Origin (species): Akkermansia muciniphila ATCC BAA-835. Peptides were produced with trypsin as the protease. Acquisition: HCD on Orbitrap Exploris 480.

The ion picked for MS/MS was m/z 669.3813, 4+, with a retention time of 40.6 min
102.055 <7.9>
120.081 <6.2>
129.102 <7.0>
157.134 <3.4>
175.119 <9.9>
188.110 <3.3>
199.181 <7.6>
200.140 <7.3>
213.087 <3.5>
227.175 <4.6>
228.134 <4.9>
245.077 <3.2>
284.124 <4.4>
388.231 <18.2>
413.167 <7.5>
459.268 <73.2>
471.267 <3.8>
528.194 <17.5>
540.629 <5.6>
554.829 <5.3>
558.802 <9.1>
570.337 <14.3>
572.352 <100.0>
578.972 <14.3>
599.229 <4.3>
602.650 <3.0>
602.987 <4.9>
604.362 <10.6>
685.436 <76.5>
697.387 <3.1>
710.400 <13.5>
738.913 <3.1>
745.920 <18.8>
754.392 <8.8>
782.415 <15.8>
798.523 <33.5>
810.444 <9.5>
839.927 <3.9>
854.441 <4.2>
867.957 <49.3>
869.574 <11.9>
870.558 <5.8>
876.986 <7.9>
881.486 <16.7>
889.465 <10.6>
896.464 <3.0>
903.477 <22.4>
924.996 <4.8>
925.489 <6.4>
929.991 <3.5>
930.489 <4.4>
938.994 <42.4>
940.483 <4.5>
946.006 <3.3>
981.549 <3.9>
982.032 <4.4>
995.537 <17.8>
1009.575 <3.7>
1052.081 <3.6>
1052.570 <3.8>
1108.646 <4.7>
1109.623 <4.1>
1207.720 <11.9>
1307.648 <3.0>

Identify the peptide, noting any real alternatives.
NLSRVPDVKVVPDAEDAALLLANVR
Match probability: 99%

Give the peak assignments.
102.055 imm. E; 175.119 y1; 199.181 int LL-28; 200.140 a2; 213.087 int PD; 227.175 int LL; 228.134 b2; 245.077 int ED; 284.124 int PDA; 388.231 y3; 413.167 int PDAE; 459.268 y4; 471.267 b4; 528.194 int PDAED; 540.629 b15^3; 554.829 b10^2; 570.337 b5; 572.352 y5; 578.972 b16^3; 599.229 int PDAEDA; 602.650 b17^3; 602.987 b17^3 isotope; 604.362 b11^2; 685.436 y6; 710.400 b13^2; 745.920 b14^2; 782.415 b7; 798.523 y7; 810.444 b15^2; 867.957 b16^2; 881.486 b8; 903.477 b17^2; 929.991 b18-18^2; 930.489 b18-17^2; 938.994 b18^2; 995.537 b19^2; 1009.575 b9; 1052.081 b20^2; 1108.646 b10; 1207.720 b11

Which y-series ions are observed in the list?
y1, y3, y4, y5, y6 and y7.